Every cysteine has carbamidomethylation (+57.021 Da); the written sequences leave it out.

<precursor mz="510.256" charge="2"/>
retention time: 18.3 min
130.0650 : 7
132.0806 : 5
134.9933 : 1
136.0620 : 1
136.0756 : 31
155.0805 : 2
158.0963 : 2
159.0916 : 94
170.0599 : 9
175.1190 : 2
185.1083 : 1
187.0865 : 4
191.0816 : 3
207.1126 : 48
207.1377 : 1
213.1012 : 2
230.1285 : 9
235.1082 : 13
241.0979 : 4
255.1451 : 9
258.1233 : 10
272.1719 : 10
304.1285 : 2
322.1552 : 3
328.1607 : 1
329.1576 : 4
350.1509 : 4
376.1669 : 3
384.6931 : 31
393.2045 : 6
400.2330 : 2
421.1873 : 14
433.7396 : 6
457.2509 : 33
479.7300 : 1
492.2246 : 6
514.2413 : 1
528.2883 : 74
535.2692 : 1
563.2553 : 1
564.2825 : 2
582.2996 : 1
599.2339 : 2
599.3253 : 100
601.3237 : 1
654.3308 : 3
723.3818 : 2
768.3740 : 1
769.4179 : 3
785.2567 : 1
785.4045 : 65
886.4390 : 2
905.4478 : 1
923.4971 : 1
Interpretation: AYWAAGQPR 0.99
Modifications: none; Molecular formula: C47H66N14O12; Calculated mass: 1018.4985 Da; Share of listed intensity explained: 88%; Protein: Bone marrow proteoglycan (Prg2, Q63189); Protein positions: 188-196; Observed mass: 1018.497 Da; Stretches of unproven order: A1-Y2
Explained peaks: 136.0756 -> Imm-Y, 159.0916 -> Imm-W, 175.1190 -> y1, 207.1126 -> a2, 230.1285 -> internal-WA-CO, 235.1082 -> b2, 255.1451 -> y2-NH3, 258.1233 -> internal-WA, 272.1719 -> y2, 322.1552 -> internal-YW-CO, 328.1607 -> internal-AAGQ, 350.1509 -> internal-YW, 384.6931 -> y7-NH3++, 393.2045 -> y7++, 400.2330 -> y3, 421.1873 -> b3, 457.2509 -> y4, 492.2246 -> b4, 528.2883 -> y5, 535.2692 -> a5, 563.2553 -> b5, 582.2996 -> y6-NH3, 599.3253 -> y6, 768.3740 -> y7-NH3, 785.4045 -> y7

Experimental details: Sample organism: Rattus norvegicus. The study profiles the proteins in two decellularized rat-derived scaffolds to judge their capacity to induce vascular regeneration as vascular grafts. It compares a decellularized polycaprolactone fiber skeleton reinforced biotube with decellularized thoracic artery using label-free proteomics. Sample details: material: decellularized polycaprolactone fiber reinforced biotube. Protease: trypsin. The peptide ions were fragmented by HCD; the mass spectrometer was Orbitrap Fusion.